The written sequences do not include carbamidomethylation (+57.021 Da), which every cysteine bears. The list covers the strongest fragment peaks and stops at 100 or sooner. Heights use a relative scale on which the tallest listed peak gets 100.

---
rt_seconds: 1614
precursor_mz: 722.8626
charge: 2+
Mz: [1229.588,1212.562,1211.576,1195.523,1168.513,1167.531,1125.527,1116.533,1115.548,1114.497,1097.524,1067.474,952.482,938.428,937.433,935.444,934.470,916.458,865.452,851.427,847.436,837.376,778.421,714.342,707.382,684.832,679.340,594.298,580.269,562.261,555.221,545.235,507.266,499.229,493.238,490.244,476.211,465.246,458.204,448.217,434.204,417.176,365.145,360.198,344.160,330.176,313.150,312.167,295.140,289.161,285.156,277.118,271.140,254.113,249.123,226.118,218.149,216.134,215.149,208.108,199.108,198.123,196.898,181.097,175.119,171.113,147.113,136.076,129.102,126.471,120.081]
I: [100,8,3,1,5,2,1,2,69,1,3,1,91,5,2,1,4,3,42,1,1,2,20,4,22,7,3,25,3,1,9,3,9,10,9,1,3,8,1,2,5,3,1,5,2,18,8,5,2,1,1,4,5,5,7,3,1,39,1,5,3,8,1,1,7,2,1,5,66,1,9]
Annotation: {"imm. F": 120.081, "imm. Y": 136.076, "y1": 175.119, "b2-H2O": 198.123, "b2-NH3": 199.108, "b2": 216.134, "y2": 289.161, "b3-H2O": 312.167, "b3-NH3": 313.150, "b3": 330.176, "y3": 360.198, "NYS internal": 365.145, "a4": 465.246, "b4-NH3": 476.211, "y4-NH3": 490.244, "b4": 493.238, "y4": 507.266, "b5-H2O": 562.261, "b5": 580.269, "y5": 594.298, "y12 2+": 679.340, "y6": 707.382, "prec-NH3 2+": 714.342, "y7": 778.421, "y8-H2O": 847.436, "b8": 851.427, "y8": 865.452, "y9-H2O": 934.470, "y9-NH3": 935.444, "y9": 952.482, "y10-H2O": 1097.524, "y10": 1115.548, "y11-H2O": 1211.576, "y11-NH3": 1212.562, "y11": 1229.588}
Ranking:
  SKNYSSALSFANR (confidence 0.99)
Modified residues: none | Formula: C62H97N19O21 | Calculated monoisotopic mass: 1443.7106 Da | Explained intensity: 76% | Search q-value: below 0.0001 | Source protein: Coatomer subunit alpha (SMACR_03535, A0A8S8ZZB5) | Taxon: Sordaria macrospora | Residues whose order the peaks leave open: none

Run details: Sample origin: Sordaria macrospora. Conditions of this sample: strain: R19027 (wild type); genotype: wild type; genome: PRJNA391581; material: mycelium; time: 7 days; medium: BMM liquid medium; method: trypsin digestion, pH 8. Protease for the digest: trypsin.